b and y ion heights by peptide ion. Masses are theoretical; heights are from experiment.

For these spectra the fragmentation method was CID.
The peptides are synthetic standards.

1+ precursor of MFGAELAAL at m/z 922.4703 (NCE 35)
387.260;0.010(y(4)+)  516.303;0.020(y(5)+)
536.217;0.050(b(5)+)  644.361;0.100(y(7)+)
649.301;0.150(b(6)+)  720.339;0.530(b(7)+)
791.430;1.000(y(8)+)

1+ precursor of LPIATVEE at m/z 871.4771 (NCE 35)
277.103;0.028(y(2)+)  324.228;0.056(b(3)+)
376.171;0.028(y(3)+)  395.265;0.236(b(4)+)
477.219;0.056(y(4)+)  496.313;0.333(b(5)+)
548.256;0.181(y(5)+)  595.381;1.000(b(6)+)
661.340;0.069(y(6)+)  724.424;0.972(b(7)+)
758.393;0.111(y(7)+)

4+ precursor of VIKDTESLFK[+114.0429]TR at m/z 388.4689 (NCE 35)
173.440;0.080(y(3)+++)  175.119;0.040(y(1)+)
213.160;0.120(b(2)+)  259.656;0.110(y(3)++)
276.167;0.350(y(2)+)  279.168;0.020(b(5)++)
289.168;0.040(y(6)+++)  333.190;0.480(y(4)++)
341.255;0.010(b(3)+)  343.690;0.190(b(6)++)
365.865;0.080(y(8)+++)  404.207;0.020(y(9)+++)
425.903;0.160(b(10)+++)  433.248;0.280(y(6)++)
443.748;0.050(b(8)++)  446.905;1.000(y(10)+++)
456.282;0.020(b(4)+)  459.586;0.070(b(11)+++)
484.600;0.640(y(11)+++)  517.282;0.030(b(9)++)
518.305;0.220(y(3)+)  548.293;0.020(y(8)++)
557.329;0.010(b(5)+)  605.807;0.040(y(9)++)
665.373;0.170(y(4)+)  669.854;0.010(y(10)++)
686.372;0.040(b(6)+)  773.404;0.040(b(7)+)
886.488;0.020(b(8)+)

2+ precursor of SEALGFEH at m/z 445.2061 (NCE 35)
156.077;0.010(y(1)+)  217.082;0.520(b(2)+)
285.119;0.020(y(2)+)  288.119;0.430(b(3)+)
337.169;0.030(y(6)++)  401.203;0.360(b(4)+)
432.188;0.080(y(3)+)  458.225;0.030(b(5)+)
489.209;0.880(y(4)+)  602.293;0.350(y(5)+)
605.293;0.020(b(6)+)  673.330;1.000(y(6)+)